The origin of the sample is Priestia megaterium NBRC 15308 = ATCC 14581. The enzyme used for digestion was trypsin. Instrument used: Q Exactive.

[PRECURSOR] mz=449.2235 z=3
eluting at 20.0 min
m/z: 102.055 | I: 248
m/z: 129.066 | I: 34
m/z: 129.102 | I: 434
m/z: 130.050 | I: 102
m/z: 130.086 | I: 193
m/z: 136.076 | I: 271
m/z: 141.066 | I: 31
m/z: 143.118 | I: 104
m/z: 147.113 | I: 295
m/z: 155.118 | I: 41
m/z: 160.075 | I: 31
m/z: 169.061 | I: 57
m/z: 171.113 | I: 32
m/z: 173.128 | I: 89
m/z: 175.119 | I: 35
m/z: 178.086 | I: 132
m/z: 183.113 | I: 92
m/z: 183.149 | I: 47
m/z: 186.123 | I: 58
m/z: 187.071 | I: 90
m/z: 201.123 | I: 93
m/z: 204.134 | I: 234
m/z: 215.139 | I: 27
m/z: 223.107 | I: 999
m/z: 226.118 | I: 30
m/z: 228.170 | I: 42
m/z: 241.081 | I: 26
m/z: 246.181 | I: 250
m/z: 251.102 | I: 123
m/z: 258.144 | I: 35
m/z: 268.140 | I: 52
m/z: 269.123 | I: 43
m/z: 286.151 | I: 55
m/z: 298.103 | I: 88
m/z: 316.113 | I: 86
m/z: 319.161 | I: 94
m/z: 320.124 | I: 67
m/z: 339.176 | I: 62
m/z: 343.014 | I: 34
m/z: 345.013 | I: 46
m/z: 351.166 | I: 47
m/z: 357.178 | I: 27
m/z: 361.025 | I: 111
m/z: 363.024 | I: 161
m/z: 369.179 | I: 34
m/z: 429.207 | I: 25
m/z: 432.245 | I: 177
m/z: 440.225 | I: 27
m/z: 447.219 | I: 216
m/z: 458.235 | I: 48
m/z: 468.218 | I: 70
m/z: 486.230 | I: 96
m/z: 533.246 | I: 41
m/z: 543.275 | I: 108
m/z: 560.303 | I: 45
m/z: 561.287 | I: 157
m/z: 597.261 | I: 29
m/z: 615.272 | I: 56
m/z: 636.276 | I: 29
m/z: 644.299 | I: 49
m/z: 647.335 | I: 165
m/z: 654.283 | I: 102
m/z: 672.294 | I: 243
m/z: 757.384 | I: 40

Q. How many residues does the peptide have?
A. A total of 12 residues.

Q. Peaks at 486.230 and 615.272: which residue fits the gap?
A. The gap is 129.042, which matches glutamate (E), residue mass 129.043.

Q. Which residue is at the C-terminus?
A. K, that is, lysine.

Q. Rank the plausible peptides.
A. ERAEEGLEGEVK
Confidence: 99%

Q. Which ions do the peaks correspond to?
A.
129.10	y(1)-H2O+
147.11	y(1)+
246.18	y(2)+
102.06	a(1)+
672.29	b(6)+
130.09	y(1)-NH3+
432.25	y(4)+
561.29	y(5)+
543.28	y(5)-H2O+
654.28	b(6)-H2O+
486.23	b(4)+
298.10	int. EEG-H2O
316.11	int. EEG
468.22	b(4)-H2O+
339.18	b(3)-H2O+
615.27	b(5)+
286.15	b(2)+
268.14	b(2)-H2O+
644.30	a(6)+
458.24	a(4)+
269.12	b(2)-NH3+
228.17	y(2)-H2O+
597.26	b(5)-H2O+
357.18	int. GLEG

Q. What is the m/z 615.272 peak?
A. Ion: b(5)+. m/z: 615.272. Corresponds to the first 5 residues (ERAEE), charge 1+.

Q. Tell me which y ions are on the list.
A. y1, y2, y4 and y5.

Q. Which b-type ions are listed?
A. b2, b4, b5 and b6.